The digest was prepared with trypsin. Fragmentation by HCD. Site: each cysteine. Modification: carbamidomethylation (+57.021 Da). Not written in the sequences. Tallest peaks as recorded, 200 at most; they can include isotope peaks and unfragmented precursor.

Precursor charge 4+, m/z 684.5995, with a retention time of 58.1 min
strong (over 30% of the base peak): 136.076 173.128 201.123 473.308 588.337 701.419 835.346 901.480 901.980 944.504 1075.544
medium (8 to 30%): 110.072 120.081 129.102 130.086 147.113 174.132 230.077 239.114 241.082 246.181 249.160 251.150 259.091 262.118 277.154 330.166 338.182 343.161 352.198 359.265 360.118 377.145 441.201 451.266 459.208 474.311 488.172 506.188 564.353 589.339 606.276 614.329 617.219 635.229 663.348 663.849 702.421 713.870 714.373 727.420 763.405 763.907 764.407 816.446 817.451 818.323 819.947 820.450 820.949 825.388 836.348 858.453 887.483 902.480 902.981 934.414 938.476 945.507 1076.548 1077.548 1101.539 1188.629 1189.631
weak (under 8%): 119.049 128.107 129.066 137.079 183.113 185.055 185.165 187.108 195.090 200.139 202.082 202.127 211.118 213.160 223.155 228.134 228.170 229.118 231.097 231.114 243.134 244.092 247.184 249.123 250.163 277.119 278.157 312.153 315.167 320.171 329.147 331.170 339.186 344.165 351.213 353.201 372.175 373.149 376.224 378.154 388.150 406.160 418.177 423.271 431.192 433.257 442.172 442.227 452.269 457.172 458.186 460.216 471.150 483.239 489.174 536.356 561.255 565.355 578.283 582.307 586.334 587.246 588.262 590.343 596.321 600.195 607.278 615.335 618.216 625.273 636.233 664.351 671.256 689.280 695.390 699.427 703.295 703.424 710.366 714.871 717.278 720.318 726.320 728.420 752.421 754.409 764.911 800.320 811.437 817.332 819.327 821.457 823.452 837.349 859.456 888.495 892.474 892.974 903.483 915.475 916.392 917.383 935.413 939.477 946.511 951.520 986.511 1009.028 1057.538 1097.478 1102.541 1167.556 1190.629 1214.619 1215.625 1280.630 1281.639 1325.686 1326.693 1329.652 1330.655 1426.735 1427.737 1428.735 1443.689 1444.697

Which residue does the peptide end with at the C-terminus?
Lysine, i.e. K.

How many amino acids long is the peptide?
Length: 24 residues.

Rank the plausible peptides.
SLEEFNDVYLVTHLMGADLN[Deamidated]NIVK
Confidence in the match: 85%
Close rivals: something else (confidence 15%)

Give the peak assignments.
{"147.113": "y1", "246.181": "y2", "359.265": "y3", "473.308": "y4", "588.337": "y5", "701.419": "y6", "351.213": "y6^2", "816.446": "y7", "887.483": "y8", "944.504": "y9", "1075.544": "y10", "1188.629": "y11", "1325.686": "y12", "663.348": "y12^2", "1426.735": "y13", "713.870": "y13^2", "763.405": "y14^2", "819.947": "y15^2", "901.480": "y16^2", "201.123": "b2", "330.166": "b3", "459.208": "b4", "606.276": "b5", "720.318": "b6", "835.346": "b7", "934.414": "b8", "1097.478": "b9", "129.102": "y1-H2O", "130.086": "y1-NH3", "228.170": "y2-H2O", "1057.538": "y10-H2O", "811.437": "y15-NH3^2", "892.474": "y16-H2O^2", "183.113": "b2-H2O", "312.153": "b3-H2O", "441.201": "b4-H2O", "588.262": "b5-H2O", "703.295": "b6-NH3", "817.332": "b7-H2O", "818.323": "b7-NH3", "917.383": "b8-NH3", "173.128": "a2", "578.283": "a5", "129.066": "internal GA", "185.165": "internal LV-CO", "200.139": "internal NI-CO", "202.082": "internal ND-CO", "211.118": "internal TH-CO", "213.160": "internal LV", "223.155": "internal HL-CO", "228.134": "internal NI", "229.118": "internal DL", "230.077": "internal ND", "231.097": "internal EE-CO", "239.114": "internal TH", "241.082": "internal EE-H2O", "243.134": "internal LE", "244.092": "internal GAD", "249.123": "internal EF-CO", "249.160": "internal YL-CO", "251.150": "internal HL", "259.091": "internal EE", "262.118": "internal FN", "277.119": "internal EF", "277.154": "internal YL", "320.171": "internal VTH-H2O", "329.147": "internal NDV", "338.182": "internal VTH", "343.161": "internal LN[Deamidated]N", "352.198": "internal THL", "372.175": "internal LEE", "376.224": "internal VYL", "377.145": "internal FND", "388.150": "internal EEF-H2O", "406.160": "internal EEF", "442.227": "internal N[Deamidated]NIV", "451.266": "internal LVTH", "458.186": "internal DLN[Deamidated]N", "483.239": "internal THLM", "506.188": "internal EFND", "110.072": "H immonium", "120.081": "F immonium", "136.076": "Y immonium", "137.079": "Y immonium isotope", "174.132": "a2 isotope", "202.127": "b2 isotope", "247.184": "y2 isotope", "250.163": "internal YL-CO isotope", "278.157": "internal YL isotope", "331.170": "b3 isotope", "339.186": "internal VTH isotope", "344.165": "internal LN[Deamidated]N isotope", "353.201": "internal THL isotope", "452.269": "internal LVTH isotope", "474.311": "y4 isotope", "589.339": "y5 isotope", "590.343": "y5 2nd isotope", "607.278": "b5 isotope", "663.849": "y12^2 isotope", "664.351": "y12^2 2nd isotope", "702.421": "y6 isotope", "703.424": "y6 2nd isotope", "714.373": "y13^2 isotope", "714.871": "y13^2 2nd isotope", "763.907": "y14^2 isotope", "764.407": "y14^2 2nd isotope", "764.911": "y14^2 3rd isotope", "817.451": "y7 isotope", "819.327": "b7-NH3 isotope", "820.450": "y15^2 isotope", "820.949": "y15^2 2nd isotope", "821.457": "y15^2 3rd isotope", "836.348": "b7 isotope", "837.349": "b7 2nd isotope", "892.974": "y16-H2O^2 isotope", "901.980": "y16^2 isotope", "902.480": "y16^2 2nd isotope", "902.981": "y16^2 3rd isotope", "935.413": "b8 isotope", "945.507": "y9 isotope", "946.511": "y9 2nd isotope", "1076.548": "y10 isotope", "1077.548": "y10 2nd isotope", "1189.631": "y11 isotope", "1190.629": "y11 2nd isotope", "1326.693": "y12 isotope", "1427.737": "y13 isotope", "1428.735": "y13 2nd isotope"}

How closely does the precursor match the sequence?
The expected m/z is 684.5954, making the error +6.0 ppm.